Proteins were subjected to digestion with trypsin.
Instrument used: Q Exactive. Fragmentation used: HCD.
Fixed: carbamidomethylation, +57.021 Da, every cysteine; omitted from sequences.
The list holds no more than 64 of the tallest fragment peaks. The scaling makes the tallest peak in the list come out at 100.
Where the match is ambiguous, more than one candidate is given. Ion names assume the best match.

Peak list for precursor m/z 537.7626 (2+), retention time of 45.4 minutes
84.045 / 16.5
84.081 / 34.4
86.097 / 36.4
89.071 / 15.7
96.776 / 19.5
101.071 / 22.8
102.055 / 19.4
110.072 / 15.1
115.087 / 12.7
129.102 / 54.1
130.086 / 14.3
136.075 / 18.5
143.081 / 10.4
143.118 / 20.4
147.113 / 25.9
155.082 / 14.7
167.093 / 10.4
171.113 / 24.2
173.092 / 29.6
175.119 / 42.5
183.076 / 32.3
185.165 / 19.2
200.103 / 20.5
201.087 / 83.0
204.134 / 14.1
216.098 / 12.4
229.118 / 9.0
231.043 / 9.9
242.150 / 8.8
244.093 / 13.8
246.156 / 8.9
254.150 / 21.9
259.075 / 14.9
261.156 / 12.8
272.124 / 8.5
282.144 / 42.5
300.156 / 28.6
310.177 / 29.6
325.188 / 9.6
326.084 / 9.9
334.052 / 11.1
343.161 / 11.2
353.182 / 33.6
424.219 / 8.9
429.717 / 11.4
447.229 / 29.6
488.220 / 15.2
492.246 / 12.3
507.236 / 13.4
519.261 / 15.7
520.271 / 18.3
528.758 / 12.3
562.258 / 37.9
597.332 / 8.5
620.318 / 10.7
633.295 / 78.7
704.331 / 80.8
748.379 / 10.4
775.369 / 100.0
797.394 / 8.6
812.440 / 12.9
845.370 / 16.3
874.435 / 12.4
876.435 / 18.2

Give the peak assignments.
84.05 (immonium E-H2O) | 101.07 (immonium Q) | 102.06 (a1) | 115.09 (internal AA-CO) | 143.08 (internal AA) | 143.12 (internal AV-CO) | 171.11 (internal AV) | 173.09 (a2) | 175.12 (y1) | 183.08 (b2-H2O) | 201.09 (b2) | 216.10 (internal SQ) | 242.15 (internal AVA) | 282.14 (b3-H2O) | 300.16 (b3) | 353.18 (b4-H2O) | 424.22 (b5-H2O) | 447.23 (y4) | 528.76 (prec-H2O 2+) | 562.26 (y5) | 633.30 (y6) | 704.33 (y7) | 775.37 (y8) | 874.44 (y9)

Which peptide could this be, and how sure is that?
EAVAAADSQGR
Est. probability: 99%

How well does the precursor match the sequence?
Error in ppm: +0.5 (calculated m/z 537.7624).

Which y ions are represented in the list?
y1, y4, y5, y6, y7, y8 and y9.

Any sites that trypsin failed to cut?
Missed sites: 0.